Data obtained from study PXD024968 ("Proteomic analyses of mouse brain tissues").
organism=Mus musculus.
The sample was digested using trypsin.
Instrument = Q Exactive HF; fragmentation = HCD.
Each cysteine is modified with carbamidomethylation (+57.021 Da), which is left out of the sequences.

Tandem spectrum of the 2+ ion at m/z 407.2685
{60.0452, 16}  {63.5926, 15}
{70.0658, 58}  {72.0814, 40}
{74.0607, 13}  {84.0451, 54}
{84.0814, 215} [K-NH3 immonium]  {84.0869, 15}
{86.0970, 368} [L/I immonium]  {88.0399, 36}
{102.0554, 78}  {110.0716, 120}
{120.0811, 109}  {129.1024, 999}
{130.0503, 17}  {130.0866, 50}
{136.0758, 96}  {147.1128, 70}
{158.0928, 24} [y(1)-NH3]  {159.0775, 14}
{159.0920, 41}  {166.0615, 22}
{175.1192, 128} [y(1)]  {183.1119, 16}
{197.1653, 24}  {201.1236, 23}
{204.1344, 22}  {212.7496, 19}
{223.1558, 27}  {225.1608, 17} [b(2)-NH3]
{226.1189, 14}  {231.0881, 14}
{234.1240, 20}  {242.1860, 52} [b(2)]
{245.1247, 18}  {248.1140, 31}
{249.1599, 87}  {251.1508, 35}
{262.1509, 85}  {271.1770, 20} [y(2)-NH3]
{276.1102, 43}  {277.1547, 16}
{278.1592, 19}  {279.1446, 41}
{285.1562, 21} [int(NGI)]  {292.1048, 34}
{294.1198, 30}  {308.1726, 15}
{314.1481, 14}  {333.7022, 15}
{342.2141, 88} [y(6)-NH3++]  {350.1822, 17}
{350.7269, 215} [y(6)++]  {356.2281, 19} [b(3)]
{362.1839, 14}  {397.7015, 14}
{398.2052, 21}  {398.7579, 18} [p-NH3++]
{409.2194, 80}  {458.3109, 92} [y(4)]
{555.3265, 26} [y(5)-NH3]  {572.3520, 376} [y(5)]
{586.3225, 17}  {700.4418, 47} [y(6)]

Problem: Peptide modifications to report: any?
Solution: No modification to report.

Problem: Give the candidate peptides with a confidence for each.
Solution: IKNGILR
Chance of being right: 95%

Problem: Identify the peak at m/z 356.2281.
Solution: For m/z 356.2281, the assignment is b(3): the first 3 residues (IKN), charge 1+.

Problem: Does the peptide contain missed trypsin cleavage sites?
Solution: Yes: after K2 (1 in all).